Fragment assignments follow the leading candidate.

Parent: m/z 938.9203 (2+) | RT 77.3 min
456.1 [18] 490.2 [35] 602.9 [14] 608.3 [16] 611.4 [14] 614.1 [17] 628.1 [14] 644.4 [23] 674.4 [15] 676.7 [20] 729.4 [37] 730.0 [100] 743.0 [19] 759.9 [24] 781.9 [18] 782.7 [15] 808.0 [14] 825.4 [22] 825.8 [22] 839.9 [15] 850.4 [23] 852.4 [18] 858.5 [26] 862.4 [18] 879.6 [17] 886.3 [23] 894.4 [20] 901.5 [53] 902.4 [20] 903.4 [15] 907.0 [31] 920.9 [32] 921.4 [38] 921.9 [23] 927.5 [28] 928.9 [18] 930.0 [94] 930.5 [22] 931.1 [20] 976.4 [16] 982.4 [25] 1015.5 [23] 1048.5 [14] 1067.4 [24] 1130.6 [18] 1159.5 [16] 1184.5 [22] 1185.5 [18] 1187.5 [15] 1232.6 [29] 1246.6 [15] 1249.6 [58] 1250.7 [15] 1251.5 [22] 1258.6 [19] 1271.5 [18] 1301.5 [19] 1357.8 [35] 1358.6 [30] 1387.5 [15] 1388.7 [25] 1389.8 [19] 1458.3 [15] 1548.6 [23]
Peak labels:
490.2,y4
901.5,y7 +PQW
1015.5,y8 +N
1130.6,y9 +D
1388.7,y13
1548.6,y14 +C(cam)
825.4,y15^2+ +T
862.4,b9
976.4,b10 +N
1387.5,b13 +PQW
1184.5,b12-NH3
930.0,p-H2O^2+
902.4,y7 iso1
1185.5,b12-NH3 iso1
1389.8,y13 iso1
Leading candidate: VQTC(cam)GGGSDNPQWMALR - confident, 99%
PTMs: carbamidomethylation on C4
Molecular formula: C77H121N25O26S2
Calculated monoisotopic mass: 1875.8356 Da
Precursor error: -5.1 ppm
Share of listed intensity explained: 27%
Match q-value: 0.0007
Organism: Prymnesium parvum
Observed mass: 1875.826 Da
Order not fixed by the main ion series: V1-Q2, G5-S8, P11-W13, M14-R17

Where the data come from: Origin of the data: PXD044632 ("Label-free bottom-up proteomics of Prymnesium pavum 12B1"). Derived from Prymnesium parvum. Proteins were cut into peptides with trypsin. The spectra come from Orbitrap Fusion, and fragmentation was by CID. MS2 resolution: low (0.5 m/z tolerance).